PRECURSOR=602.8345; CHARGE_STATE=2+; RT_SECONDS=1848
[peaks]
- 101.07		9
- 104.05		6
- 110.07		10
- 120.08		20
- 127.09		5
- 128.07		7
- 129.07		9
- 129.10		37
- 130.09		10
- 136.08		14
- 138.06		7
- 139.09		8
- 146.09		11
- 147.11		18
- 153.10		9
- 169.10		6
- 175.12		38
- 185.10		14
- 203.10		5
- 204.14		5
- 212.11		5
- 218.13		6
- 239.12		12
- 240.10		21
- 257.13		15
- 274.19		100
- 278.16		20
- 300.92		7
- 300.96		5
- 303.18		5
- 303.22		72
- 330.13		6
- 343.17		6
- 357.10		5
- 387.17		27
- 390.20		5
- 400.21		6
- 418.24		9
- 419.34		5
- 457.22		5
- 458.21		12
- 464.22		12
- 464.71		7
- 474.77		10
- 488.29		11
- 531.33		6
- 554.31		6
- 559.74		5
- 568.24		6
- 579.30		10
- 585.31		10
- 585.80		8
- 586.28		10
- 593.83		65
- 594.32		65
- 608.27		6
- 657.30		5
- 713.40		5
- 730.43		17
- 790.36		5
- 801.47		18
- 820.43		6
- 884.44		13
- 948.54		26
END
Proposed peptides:
1. QQFAQAIDKR - confident, 99%
Formula: C52H85N17O16; Theoretical neutral mass: 1203.6360 Da; Mass error: +15.3 ppm; Matched intensity: 50%; Bonds covered: 7 of 9; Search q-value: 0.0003; Order taken from the database: Q5-A6
Fragment assignments: a1 (101.07) | imm(F) (120.08) | y1 (175.12) | b2-H2O (239.12) | b2-NH3 (240.10) | b2 (257.13) | y2 (303.22) | b3-NH3 (387.17) | y3 (418.24) | b4-H2O (457.22) | b4-NH3 (458.21) | y8(2+) (474.77) | y4 (531.33) | p-H2O(2+) (593.83) | p-NH3(2+) (594.32) | b6-NH3 (657.30) | y6-NH3 (713.40) | y6 (730.43) | y7 (801.47) | b8-H2O (884.44) | y8 (948.54)

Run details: Experimental condition: material: bacterial cells; medium: meat simulation medium; time: exponential growth phase. The enzyme used for digestion was trypsin. Data were collected with HCD fragmentation on Q Exactive HF-X.